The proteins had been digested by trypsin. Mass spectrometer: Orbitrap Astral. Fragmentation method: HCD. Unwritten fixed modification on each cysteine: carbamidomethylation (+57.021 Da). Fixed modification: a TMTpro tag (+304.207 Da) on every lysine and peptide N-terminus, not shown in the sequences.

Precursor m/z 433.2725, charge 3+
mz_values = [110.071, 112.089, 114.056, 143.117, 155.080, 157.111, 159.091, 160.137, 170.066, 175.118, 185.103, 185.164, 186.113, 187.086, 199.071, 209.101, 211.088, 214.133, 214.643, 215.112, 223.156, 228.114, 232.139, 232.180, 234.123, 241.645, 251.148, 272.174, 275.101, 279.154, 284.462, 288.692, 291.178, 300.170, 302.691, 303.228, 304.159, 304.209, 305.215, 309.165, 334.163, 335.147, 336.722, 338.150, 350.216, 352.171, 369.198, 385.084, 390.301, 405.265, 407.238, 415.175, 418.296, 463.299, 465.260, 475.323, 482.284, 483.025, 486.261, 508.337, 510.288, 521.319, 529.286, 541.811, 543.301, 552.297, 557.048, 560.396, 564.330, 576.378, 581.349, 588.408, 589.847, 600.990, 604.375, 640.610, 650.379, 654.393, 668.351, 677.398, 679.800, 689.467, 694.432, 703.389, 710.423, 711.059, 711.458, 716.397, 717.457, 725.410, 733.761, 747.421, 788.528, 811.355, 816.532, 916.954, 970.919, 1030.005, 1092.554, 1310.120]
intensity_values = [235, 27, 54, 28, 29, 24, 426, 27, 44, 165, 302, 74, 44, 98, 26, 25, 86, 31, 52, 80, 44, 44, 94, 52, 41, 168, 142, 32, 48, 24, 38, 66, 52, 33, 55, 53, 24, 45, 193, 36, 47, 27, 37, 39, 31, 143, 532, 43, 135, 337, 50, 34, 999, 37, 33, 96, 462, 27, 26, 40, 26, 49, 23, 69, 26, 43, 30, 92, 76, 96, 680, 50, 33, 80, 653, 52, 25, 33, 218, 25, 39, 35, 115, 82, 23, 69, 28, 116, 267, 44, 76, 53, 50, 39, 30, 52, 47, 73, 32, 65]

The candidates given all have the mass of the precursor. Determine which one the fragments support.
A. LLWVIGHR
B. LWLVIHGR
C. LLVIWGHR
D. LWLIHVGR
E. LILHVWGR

B

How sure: 99%
Peaks accounted for: 418.30 [b1], 581.35 [y5], 604.38 [b2], 369.20 [y3], 482.28 [y4], 159.09 [Imm-W], 185.10 [y3 2+], 717.46 [b3], 110.07 [Imm-H], 305.22 [whole tag], 241.65 [y4 2+], 175.12 [y1], 352.17 [y3-NH3], 251.15 [int. IH], 390.30 [a1], 694.43 [y6], 576.38 [a2], 232.14 [y2], 215.11 [y2-NH3], 291.18 [y5 2+], 788.53 [a4], 407.24 [int. VIHG], 223.16 [int. IH-CO], 463.30 [int. LVIH], 689.47 [a3], 300.17 [int. WL], 465.26 [y4-NH3], 272.17 [int. WL-CO], 350.22 [int. VIH], 816.53 [b4]